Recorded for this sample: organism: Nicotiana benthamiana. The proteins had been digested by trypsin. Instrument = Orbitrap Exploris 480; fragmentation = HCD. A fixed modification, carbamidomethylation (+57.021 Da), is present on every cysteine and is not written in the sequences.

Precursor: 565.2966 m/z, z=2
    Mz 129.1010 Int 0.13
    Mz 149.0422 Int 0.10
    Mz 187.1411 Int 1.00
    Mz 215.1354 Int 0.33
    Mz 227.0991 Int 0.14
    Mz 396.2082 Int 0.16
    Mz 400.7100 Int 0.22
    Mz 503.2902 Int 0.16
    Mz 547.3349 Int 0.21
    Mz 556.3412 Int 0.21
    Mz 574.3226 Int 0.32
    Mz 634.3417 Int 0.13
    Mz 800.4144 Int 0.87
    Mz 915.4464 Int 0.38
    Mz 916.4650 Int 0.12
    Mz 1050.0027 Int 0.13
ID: TLDPEAALGSR
Confidence: 90%
Lower-ranked matches: none close
Mods: none
Elemental formula: C47H80N14O18
Intensity explained: 74%
Cleavages seen: 4 of 10
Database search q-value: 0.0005
Neutral mass: 1128.579 Da
Peak labels: 503.2902 -> y5 | 574.3226 -> y6 | 800.4144 -> y8 | 400.7100 -> y8 2+ | 915.4464 -> y9 | 215.1354 -> b2 | 187.1411 -> a2 | 227.0991 -> int. PE